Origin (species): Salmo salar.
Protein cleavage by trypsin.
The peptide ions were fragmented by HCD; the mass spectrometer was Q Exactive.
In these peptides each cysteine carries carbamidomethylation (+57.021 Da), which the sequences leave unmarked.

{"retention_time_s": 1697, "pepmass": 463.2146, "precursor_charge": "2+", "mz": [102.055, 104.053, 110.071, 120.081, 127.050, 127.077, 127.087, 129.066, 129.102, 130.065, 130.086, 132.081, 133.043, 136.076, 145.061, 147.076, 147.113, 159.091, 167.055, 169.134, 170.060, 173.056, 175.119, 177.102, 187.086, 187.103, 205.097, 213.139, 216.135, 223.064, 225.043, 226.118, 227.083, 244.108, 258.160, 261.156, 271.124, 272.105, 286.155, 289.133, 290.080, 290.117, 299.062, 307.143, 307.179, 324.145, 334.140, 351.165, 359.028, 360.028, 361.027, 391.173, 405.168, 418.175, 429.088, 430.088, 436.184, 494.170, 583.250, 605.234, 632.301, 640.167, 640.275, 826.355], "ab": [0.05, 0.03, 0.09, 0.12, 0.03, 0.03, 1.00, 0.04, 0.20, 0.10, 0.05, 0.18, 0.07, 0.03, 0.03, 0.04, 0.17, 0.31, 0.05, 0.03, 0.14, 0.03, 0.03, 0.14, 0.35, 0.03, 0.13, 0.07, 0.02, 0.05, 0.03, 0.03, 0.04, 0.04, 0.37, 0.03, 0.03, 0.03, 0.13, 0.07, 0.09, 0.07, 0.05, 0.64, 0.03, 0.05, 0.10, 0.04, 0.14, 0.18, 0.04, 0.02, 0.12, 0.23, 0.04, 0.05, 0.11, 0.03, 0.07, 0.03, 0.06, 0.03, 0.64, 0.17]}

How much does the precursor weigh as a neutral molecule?
From (m/z − 1.00728) × 2 we get 924.415 Da.

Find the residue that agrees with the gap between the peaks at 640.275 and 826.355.
Difference 186.080, in line with tryptophan (W) (residue mass 186.079).

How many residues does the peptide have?
It contains 7 residues.

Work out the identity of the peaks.
147.113 y1
307.143 y2
436.184 y3
583.250 y4
640.275 y5
826.355 y6
286.155 b2
129.102 y1-H2O
130.086 y1-NH3
289.133 y2-H2O
290.117 y2-NH3
418.175 y3-H2O
405.168 y6-NH3++
258.160 a2
177.102 internal-GF-CO
205.097 internal-GF
244.108 internal-WG
290.080 internal-EC
334.140 internal-GFE
494.170 internal-GFEC
102.055 imm E
120.081 imm F
133.043 imm C(cam)
159.091 imm W

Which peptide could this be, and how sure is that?
VWGFECK
Conf.: 99%

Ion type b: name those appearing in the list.
b2.

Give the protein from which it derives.
Hemagglutinin/amebocyte aggregation factor (LOC106599956, A0ABM3DAF0), residues 75 to 81 (not unique: other genes encoding it, 1).

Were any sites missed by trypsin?
It has none.